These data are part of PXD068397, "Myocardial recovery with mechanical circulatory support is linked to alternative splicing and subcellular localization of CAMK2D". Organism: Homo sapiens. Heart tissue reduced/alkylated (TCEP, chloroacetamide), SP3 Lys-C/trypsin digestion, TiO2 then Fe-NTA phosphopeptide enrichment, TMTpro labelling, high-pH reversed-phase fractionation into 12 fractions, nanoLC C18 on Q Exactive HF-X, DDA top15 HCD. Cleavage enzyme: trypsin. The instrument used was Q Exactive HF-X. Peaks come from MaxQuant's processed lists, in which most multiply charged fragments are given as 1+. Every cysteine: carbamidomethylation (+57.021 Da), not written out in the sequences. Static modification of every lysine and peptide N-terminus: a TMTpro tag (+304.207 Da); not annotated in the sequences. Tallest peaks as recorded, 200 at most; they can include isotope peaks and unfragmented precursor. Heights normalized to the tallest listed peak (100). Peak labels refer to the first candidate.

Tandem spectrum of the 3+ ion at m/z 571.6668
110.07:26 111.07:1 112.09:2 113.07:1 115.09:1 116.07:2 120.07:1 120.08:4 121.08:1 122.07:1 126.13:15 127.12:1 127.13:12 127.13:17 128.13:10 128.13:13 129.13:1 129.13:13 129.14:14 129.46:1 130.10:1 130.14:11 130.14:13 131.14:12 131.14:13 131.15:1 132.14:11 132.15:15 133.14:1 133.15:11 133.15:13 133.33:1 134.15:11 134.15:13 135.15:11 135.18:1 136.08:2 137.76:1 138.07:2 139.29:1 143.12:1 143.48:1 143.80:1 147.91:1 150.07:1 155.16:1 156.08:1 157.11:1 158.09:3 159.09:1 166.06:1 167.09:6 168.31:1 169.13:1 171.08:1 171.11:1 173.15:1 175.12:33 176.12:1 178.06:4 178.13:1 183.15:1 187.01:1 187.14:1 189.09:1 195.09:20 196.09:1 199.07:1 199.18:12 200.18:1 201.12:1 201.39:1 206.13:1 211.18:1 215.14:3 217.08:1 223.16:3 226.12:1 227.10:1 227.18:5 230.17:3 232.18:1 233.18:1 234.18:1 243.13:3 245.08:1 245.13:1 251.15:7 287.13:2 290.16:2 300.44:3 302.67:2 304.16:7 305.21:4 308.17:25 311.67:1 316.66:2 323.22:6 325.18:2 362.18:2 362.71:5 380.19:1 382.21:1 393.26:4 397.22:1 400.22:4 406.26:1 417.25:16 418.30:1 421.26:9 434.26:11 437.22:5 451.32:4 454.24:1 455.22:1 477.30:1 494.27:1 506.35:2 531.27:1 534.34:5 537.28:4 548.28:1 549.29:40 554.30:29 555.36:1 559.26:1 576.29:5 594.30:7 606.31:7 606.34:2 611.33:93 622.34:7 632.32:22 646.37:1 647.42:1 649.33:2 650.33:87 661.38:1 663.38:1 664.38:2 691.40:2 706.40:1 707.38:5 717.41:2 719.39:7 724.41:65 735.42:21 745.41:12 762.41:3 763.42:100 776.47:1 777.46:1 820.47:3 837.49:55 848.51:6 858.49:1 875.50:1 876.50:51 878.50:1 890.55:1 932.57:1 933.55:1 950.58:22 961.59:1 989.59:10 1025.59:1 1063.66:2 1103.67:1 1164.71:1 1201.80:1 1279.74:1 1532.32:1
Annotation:
y1 +R	175.12
y2 +E	304.16
y3 +L	417.25
y4 +H	554.30
y5 +G	611.33
y6 +I	724.41
y6 2+	362.71
y7 +L	837.49
y8 +L	950.58
y9 +L	1063.66
y10 +T	1164.71
y11 +D	1279.74
b1 +E	434.26
b2 +D	549.29
b3 +T	650.33
b4 +L	763.42
b5 +L	876.50
b6 +L	989.59
y1-H2O	157.11
y1-NH3	158.09
y2-NH3	287.13
y3-NH3	400.22
y4-NH3	537.28
y5-NH3	594.30
y6-H2O	706.40
y6-NH3	707.38
y7-NH3	820.47
y8-H2O	932.57
y8-NH3	933.55
b2-H2O	531.27
b3-H2O	632.32
b4-H2O	745.41
b5-H2O	858.49
a1	406.26
a3	622.34
a4	735.42
a5	848.51
a6	961.59
internal IG-CO	143.12
internal GH-CO	167.09
internal IG	171.11
internal TL-CO	187.14
internal DT-CO	189.09
internal GH	195.09
internal DT-H2O	199.07
internal LL-CO	199.18
internal TL	215.14
internal DT	217.08
internal HL-CO	223.16
internal LL	227.18
internal LE	243.13
internal HL	251.15
internal IGH	308.17
internal HLE-H2O	362.18
internal HLE	380.19
internal LIGH	421.26
internal GHLE	437.22
H immonium	110.07
R-NH3 immonium	112.09
intact tag	305.21
reporter ion	126.13
reporter ion	127.12
reporter ion	127.13
reporter ion	127.13
reporter ion	128.13
reporter ion	128.13
reporter ion	129.13
reporter ion	129.13
reporter ion	129.14
reporter ion	130.14
reporter ion	130.14
reporter ion	131.14
reporter ion	131.14
reporter ion	131.15
reporter ion	132.14
reporter ion	132.15
reporter ion	133.14
reporter ion	133.15
reporter ion	133.15
reporter ion	134.15
reporter ion	134.15
reporter ion	135.15
H immonium 13C	111.07
y1 13C	176.12
internal GH 13C	196.09
internal LL-CO 13C	200.18
Proposed peptide: EDTLLLIGHLER - near certain
Mods: only the fixed ones | Elemental formula: C70[13C]7H130N18[15N]2O23 | Backbone bonds with an ion: 11 of 11 | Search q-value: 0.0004 | Residues the ladder does not order: none